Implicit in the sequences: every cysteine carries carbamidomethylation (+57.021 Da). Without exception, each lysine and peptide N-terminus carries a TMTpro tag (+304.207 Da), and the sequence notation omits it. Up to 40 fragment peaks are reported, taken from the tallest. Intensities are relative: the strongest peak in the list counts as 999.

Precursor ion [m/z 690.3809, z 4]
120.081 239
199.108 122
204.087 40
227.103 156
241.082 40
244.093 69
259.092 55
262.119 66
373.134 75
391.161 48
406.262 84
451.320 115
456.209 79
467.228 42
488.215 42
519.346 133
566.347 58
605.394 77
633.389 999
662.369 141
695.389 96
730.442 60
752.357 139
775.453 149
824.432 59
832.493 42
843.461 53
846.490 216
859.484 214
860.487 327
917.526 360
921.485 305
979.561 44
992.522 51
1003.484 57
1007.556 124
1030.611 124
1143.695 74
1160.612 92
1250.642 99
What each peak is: y1+ at 451.320; y2+ at 566.347; y3+ at 695.389; y4+ at 824.432; y5+ at 921.485; y6+ at 992.522; y8+ at 1160.612; b3+ at 662.369; b4+ at 775.453; b5+ at 846.490; b6+ at 917.526; b7+ at 1030.611; b8+ at 1143.695; a2+ at 519.346; int PTEQ at 456.209
Assignment: IEDLAAILPTEQPAAPEEDK (confidence 99%)
Modifications: only the fixed ones
Calculated mass: 2757.4933 Da
Precursor mass error: +0.4 ppm
Explained intensity: 38%
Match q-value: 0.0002
Protein match: (E3-independent) E2 ubiquitin-conjugating enzyme (Ube2o, A0A8I6A0W6)
Organism: Rattus norvegicus
Measured neutral mass: 2757.494 Da

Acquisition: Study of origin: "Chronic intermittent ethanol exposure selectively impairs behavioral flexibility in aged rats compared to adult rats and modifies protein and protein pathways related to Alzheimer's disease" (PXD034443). The sample comes from Rattus norvegicus. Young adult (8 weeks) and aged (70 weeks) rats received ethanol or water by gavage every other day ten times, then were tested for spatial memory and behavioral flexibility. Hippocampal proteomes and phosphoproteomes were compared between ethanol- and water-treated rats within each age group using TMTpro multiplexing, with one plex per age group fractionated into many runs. The enzyme used for digestion was trypsin. MS used: Q Exactive HF.